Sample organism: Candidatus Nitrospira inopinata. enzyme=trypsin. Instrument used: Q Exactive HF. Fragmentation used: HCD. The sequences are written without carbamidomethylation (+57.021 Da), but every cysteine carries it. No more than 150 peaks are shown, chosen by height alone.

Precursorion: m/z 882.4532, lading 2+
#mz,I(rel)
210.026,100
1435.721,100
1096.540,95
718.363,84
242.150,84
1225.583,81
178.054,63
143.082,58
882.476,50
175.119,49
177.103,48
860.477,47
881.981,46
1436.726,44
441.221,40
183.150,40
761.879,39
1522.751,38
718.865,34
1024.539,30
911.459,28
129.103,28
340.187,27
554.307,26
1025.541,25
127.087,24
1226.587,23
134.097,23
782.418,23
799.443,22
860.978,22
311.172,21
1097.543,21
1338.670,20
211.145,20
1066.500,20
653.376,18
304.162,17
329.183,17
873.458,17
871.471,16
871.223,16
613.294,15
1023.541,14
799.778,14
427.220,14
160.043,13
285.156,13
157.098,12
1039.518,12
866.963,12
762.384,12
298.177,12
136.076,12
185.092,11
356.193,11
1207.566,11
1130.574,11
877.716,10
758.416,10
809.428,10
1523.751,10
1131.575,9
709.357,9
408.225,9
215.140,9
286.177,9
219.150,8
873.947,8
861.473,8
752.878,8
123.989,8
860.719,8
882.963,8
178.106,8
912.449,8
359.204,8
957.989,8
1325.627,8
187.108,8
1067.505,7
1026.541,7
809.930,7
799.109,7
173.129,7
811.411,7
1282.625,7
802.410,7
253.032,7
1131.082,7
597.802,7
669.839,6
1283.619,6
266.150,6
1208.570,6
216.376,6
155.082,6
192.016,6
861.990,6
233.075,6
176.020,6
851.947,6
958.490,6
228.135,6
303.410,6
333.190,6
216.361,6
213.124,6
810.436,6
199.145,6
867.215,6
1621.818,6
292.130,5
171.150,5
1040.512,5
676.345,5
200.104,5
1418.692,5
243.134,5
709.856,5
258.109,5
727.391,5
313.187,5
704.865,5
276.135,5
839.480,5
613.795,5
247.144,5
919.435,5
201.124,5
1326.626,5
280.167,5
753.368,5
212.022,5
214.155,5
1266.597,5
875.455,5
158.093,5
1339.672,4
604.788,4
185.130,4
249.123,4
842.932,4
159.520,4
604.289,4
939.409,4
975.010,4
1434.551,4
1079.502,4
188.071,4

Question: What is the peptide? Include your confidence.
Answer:
1) [Carbamyl]-VVSPIEGQEEVIHER (confidence 90%)

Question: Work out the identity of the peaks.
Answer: {"143.08": "b1", "157.10": "int(SP-28)", "158.09": "y1-17", "175.12": "y1", "183.15": "int(PI-28)", "185.09": "int(SP)", "187.11": "int(VS)", "211.15": "int(PI)", "214.16": "a2", "215.14": "int(IE-28)", "242.15": "b2", "243.13": "int(IE)", "258.11": "int(QE)", "280.17": "int(SPI-18)", "298.18": "int(SPI)", "304.16": "y2", "311.17": "b3-18", "329.18": "b3", "340.19": "int(PIE)", "408.23": "b4-18", "427.22": "int(SPIE)", "441.22": "y3", "554.31": "y4", "604.29": "y10-18(2+)", "604.79": "y10-18(2+)+i", "613.29": "y10(2+)", "613.80": "y10(2+)+i", "653.38": "y5", "669.84": "y11(2+)", "709.36": "y12-18(2+)", "709.86": "y12-18(2+)+i", "718.36": "y12(2+)", "718.87": "y12(2+)+i", "752.88": "y13-18(2+)", "753.37": "y13-17(2+)", "761.88": "y13(2+)", "762.38": "y13(2+)+i", "782.42": "y6", "802.41": "y14-18(2+)", "811.41": "y14(2+)", "911.46": "y7", "1039.52": "y8", "1096.54": "y9", "1097.54": "y9+i", "1207.57": "y10-18", "1208.57": "y10-18+i", "1225.58": "y10", "1226.59": "y10+i", "1338.67": "y11", "1339.67": "y11+i", "1418.69": "y12-17", "1435.72": "y12", "1436.73": "y12+i", "1522.75": "y13", "1523.75": "y13+i", "1621.82": "y14"}

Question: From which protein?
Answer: Uncharacterized protein (NITINOP_1124, A0A0S4KNR9), residues 98 to 112.

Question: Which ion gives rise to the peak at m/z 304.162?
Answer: m/z 304.162 is due to y2, that is, the last 2 residues (ER), charge 1+.